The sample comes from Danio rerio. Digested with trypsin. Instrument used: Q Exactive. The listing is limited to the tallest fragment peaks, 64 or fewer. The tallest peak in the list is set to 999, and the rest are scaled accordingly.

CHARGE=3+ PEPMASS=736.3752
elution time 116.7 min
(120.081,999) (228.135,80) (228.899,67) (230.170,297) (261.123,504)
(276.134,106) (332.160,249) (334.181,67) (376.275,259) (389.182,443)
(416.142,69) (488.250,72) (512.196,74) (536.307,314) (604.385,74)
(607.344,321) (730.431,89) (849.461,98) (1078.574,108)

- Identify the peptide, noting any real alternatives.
  [Acetyl]-AFAGVLNDADISAALEAC[Carbamidomethyl]K[TMT6plex]
P(correct): 0.99
Other possibilities: n/a

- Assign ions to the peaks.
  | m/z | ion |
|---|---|
| 120.081 | imm. F |
| 228.135 | int LN |
| 230.170 | whole tag |
| 261.123 | b2 |
| 276.134 | int FAG |
| 332.160 | b3 |
| 376.275 | y1 |
| 389.182 | b4 |
| 416.142 | int NDAD |
| 488.250 | b5 |
| 536.307 | y2 |
| 607.344 | y3 |
| 1078.574 | y8 |

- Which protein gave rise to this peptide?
  Parvalbumin (pvalb4, Q6IMW7), residues 2 to 20.

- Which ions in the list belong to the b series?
  b2, b3, b4 and b5.